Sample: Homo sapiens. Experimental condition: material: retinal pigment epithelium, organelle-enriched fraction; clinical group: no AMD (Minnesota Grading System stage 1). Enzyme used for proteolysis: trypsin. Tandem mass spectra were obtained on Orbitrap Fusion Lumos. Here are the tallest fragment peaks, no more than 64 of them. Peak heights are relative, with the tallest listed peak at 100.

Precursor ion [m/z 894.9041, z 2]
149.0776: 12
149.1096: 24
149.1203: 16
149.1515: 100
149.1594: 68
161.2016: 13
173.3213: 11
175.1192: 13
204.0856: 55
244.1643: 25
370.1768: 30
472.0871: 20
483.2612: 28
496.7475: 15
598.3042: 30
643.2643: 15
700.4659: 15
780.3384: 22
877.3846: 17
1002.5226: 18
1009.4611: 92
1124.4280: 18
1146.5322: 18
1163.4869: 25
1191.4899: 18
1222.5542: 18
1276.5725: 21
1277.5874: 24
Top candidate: C(+39.99)LLLC(+57.02)HPGPC(+57.02)PPC(+57.02)PK (low, 40%)
Measured neutral mass: 1787.794 Da
Ion assignments:
149.0776: 12 = ?
149.1096: 24 = ?
149.1203: 16 = ?
149.1515: 100 = ?
149.1594: 68 = ?
161.2016: 13 = ?
173.3213: 11 = ?
175.1192: 13 = ?
204.0856: 55 = ?
244.1643: 25 = y2
370.1768: 30 = b3
472.0871: 20 = ?
483.2612: 28 = b4
496.7475: 15 = ?
598.3042: 30 = y5
643.2643: 15 = ?
700.4659: 15 = ?
780.3384: 22 = b6
877.3846: 17 = b7
1002.5226: 18 = ?
1009.4611: 92 = y9
1124.4280: 18 = ?
1146.5322: 18 = y10
1163.4869: 25 = ?
1191.4899: 18 = b10
1222.5542: 18 = ?
1276.5725: 21 = ?
1277.5874: 24 = ?